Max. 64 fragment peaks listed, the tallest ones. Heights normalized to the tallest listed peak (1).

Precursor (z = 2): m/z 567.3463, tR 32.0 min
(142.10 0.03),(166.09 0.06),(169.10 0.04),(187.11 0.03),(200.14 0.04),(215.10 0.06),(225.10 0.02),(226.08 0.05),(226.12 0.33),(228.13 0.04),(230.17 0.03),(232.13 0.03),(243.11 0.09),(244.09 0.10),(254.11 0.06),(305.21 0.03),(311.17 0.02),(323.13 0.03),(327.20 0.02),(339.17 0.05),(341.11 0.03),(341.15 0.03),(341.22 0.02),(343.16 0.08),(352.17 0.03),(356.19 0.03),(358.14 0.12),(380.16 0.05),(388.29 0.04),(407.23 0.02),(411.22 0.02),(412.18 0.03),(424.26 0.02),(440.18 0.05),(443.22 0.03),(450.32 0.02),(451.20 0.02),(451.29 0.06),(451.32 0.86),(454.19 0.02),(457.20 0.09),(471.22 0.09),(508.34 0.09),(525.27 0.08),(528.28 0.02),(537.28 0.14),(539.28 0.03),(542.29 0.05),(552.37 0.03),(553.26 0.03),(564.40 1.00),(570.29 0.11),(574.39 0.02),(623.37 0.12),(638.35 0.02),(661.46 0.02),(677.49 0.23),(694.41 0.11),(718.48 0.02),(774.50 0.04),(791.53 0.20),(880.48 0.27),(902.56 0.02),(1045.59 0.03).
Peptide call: VDQNLLK[+304.2071]
Match confidence: 98%
Mods: a TMTpro tag on K7
Theoretical neutral mass: 1132.6777 Da
Precursor mass error: +0.3 ppm
Share of listed intensity explained: 61%
Protein match: Thimet oligopeptidase (Thop1, Q8C1A5)
Residues: 351-357
Protein's organism: Mus musculus
Observed mass: 1132.678 Da
Stretches of unproven order: V1-D2
Ion assignments:
(142.10 0.03) ?,(166.09 0.06) ?,(169.10 0.04) ?,(187.11 0.03) a2,(200.14 0.04) internal NL-CO,(215.10 0.06) b2,(225.10 0.02) ?,(226.08 0.05) ?,(226.12 0.33) ?,(228.13 0.04) internal NL,(230.17 0.03) ?,(232.13 0.03) ?,(243.11 0.09) internal QN,(244.09 0.10) internal DQ,(254.11 0.06) ?,(305.21 0.03) cleaved tag,(311.17 0.02) ?,(323.13 0.03) ?,(327.20 0.02) ?,(339.17 0.05) ?,(341.11 0.03) ?,(341.15 0.03) ?,(341.22 0.02) internal NLL,(343.16 0.08) b3,(352.17 0.03) ?,(356.19 0.03) internal QNL,(358.14 0.12) internal DQN,(380.16 0.05) ?,(388.29 0.04) ?,(407.23 0.02) ?,(411.22 0.02) ?,(412.18 0.03) ?,(424.26 0.02) ?,(440.18 0.05) b4-NH3,(443.22 0.03) ?,(450.32 0.02) ?,(451.20 0.02) ?,(451.29 0.06) ?,(451.32 0.86) y1,(454.19 0.02) ?,(457.20 0.09) b4,(471.22 0.09) internal DQNL,(508.34 0.09) ?,(525.27 0.08) ?,(528.28 0.02) ?,(537.28 0.14) ?,(539.28 0.03) ?,(542.29 0.05) a5,(552.37 0.03) ?,(553.26 0.03) b5-NH3,(564.40 1.00) y2,(570.29 0.11) b5,(574.39 0.02) ?,(623.37 0.12) ?,(638.35 0.02) ?,(661.46 0.02) ?,(677.49 0.23) y3,(694.41 0.11) ?,(718.48 0.02) ?,(774.50 0.04) y4-NH3,(791.53 0.20) y4,(880.48 0.27) ?,(902.56 0.02) y5-NH3,(1045.59 0.03) ?.

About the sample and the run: The sample was obtained from Mus musculus. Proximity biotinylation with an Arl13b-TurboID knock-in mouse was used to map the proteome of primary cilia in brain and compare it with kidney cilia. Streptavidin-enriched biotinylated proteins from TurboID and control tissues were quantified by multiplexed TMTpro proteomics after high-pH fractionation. Sample details: extract: streptavidin-enriched biotinylated proteins; fraction: fraction 3. Peptides were generated by digestion with trypsin. Fragment ions were generated by HCD.